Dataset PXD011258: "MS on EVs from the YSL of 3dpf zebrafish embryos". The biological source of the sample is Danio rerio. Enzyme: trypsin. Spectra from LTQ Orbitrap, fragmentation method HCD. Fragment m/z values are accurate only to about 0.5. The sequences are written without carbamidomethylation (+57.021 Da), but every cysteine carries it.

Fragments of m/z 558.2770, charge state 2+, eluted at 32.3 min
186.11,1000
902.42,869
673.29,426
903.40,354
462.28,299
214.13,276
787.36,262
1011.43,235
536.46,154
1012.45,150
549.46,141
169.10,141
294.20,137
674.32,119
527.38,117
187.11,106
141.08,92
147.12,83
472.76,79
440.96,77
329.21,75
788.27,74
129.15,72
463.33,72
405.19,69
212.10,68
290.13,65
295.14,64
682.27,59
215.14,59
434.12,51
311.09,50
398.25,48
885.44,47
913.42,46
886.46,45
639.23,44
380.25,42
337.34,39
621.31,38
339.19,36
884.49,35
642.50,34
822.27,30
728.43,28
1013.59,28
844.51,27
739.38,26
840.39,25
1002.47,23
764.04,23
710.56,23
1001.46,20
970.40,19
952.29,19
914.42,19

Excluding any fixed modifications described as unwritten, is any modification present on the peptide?
No reportable modification.

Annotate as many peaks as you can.
147.12 y1 +K; 294.20 y2 +F; 462.28 y4 +PA; 673.29 y6 +PN; 337.34 y6(2+); 787.36 y7 +N; 902.42 y8 +D; 1001.46 y9 +V; 214.13 b2 +NV; 329.21 b3 +D; 822.27 b8; 129.15 y1-18; 884.49 y8-18; 885.44 y8-17; 311.09 b3-18; 186.11 a2; 549.46 prec-18(2+); 463.33 y4 M+1; 674.32 y6 M+1; 788.27 y7 M+1; 903.40 y8 M+1

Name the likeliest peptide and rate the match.
NVDNPNPAFK (99%)

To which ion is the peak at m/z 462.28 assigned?
That's y4 at m/z 462.28, in other words the last 4 residues (PAFK), charge 1+.